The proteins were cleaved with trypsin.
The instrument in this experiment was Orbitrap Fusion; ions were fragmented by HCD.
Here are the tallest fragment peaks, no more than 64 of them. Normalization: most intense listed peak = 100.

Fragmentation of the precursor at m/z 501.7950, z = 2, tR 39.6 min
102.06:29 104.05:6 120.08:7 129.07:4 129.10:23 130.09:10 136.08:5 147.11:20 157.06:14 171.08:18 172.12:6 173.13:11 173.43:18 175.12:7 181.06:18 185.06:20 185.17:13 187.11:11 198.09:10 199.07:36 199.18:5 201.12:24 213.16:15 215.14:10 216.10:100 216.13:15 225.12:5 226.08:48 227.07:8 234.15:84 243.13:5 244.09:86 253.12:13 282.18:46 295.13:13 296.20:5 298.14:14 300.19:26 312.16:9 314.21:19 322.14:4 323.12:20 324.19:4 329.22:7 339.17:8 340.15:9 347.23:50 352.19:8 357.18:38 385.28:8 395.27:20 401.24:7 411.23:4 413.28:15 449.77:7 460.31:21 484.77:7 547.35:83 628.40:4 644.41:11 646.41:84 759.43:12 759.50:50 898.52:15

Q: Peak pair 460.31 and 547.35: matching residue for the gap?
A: With a residue mass of 87.03, serine (S) matches the gap of 87.04.

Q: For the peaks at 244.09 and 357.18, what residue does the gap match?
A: The interval measures 113.09 and matches leucine or isoleucine (L/I), residue mass 113.08.

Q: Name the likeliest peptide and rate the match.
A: NELVSLLSK [confident]

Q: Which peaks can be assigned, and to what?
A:
102.06,imm E
129.10,y1-H2O
130.09,y1-NH3
147.11,y1
173.13,internal-SL-CO
185.17,internal-LV-CO
187.11,internal-VS
201.12,internal-SL
213.16,internal-LV
215.14,internal-EL-CO
216.10,a2
216.13,y2-H2O
225.12,internal-EL-H2O
226.08,b2-H2O
227.07,b2-NH3
234.15,y2
243.13,internal-EL
244.09,b2
282.18,internal-LVS-H2O
296.20,internal-SLL-H2O
300.19,internal-LVS
314.21,internal-SLL
329.22,y3-H2O
339.17,b3-H2O
340.15,b3-NH3
347.23,y3
357.18,b3
401.24,internal-SLLS
413.28,internal-LVSL
460.31,y4
547.35,y5
628.40,y6-H2O
646.41,y6
759.50,y7

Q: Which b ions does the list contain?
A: b2 and b3.

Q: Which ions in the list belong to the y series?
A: y1, y2, y3, y4, y5, y6 and y7.

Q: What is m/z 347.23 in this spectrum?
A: m/z 347.23 is assigned as y3, that is, the last 3 residues (LSK), charge 1+.